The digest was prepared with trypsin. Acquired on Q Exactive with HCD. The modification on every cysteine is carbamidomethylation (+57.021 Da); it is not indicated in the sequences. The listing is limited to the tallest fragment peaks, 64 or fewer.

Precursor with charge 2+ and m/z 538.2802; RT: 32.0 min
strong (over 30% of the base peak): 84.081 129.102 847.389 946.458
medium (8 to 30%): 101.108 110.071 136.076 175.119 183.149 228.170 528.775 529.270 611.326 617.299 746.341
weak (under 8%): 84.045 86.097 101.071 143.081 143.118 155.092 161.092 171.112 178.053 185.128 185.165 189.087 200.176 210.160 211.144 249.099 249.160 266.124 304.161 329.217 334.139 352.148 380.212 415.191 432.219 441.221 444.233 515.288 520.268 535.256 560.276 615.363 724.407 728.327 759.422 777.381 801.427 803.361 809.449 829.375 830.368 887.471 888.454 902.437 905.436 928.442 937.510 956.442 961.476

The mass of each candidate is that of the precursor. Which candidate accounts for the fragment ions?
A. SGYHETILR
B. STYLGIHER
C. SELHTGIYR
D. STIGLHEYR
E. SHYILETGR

B fits best.

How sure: very high
Fragment ions:
| m/z | ion |
|---|---|
| 84.045 | E-H2O immonium |
| 86.097 | L/I immonium |
| 110.071 | H immonium |
| 136.076 | Y immonium |
| 161.092 | a2 |
| 175.119 | y1 |
| 189.087 | b2 |
| 304.161 | y2 |
| 334.139 | b3-H2O |
| 352.148 | b3 |
| 441.221 | y3 |
| 529.270 | precursor-H2O++ |
| 611.326 | y5 |
| 724.407 | y6 |
| 887.471 | y7 |